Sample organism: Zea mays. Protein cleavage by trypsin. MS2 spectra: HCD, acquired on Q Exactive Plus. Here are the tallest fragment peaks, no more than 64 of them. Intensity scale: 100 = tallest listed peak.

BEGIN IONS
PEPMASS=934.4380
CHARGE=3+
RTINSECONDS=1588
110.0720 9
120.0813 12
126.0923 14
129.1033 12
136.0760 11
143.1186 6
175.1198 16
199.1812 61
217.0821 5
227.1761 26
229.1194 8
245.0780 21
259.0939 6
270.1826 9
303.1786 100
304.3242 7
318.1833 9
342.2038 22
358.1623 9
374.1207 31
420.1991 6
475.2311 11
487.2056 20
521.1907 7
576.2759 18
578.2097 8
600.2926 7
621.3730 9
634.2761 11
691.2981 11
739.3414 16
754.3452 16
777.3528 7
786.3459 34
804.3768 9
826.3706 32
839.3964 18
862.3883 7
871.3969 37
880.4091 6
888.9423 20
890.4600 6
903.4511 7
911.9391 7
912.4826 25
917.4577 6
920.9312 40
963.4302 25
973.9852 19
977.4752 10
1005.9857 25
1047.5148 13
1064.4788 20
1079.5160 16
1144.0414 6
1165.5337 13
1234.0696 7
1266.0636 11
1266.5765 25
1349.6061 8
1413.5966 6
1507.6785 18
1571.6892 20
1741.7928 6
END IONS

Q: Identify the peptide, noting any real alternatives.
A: ILDEEFGIVK[Malonyl]GTM[Oxidation]TTTHSYTGDQR
Match confidence: confident

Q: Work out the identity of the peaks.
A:
110.0720  imm. H
120.0813  imm. F
136.0760  imm. Y
175.1198  y1
199.1812  a2
217.0821  int(DE-CO)
227.1761  b2
229.1194  int(LD)
245.0780  int(DE)
259.0939  int(EE)
270.1826  int(GIV)
303.1786  y2
318.1833  int(FGI)
342.2038  b3
358.1623  int(LDE)
374.1207  int(DEE)
475.2311  y4
487.2056  int(LDEE)
521.1907  int(DEEF)
576.2759  y5
600.2926  b5
739.3414  y6
754.3452  y14-CH4SO^2+
786.3459  y14^2+
804.3768  b7
826.3706  y7
917.4577  b8
963.4302  y8
1064.4788  y9
1165.5337  y10
1266.5765  y11
1349.6061  y12-CH4SO
1413.5966  y12
1507.6785  y14-CH4SO
1571.6892  y14

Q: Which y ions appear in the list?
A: y1, y2, y4, y5, y6, y7, y8, y9, y10, y11, y12 and y14.

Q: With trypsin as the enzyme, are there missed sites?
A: No site was missed.

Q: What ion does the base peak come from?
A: m/z 303.1786 is identified as y2, representing the last 2 residues (QR), charge 1+.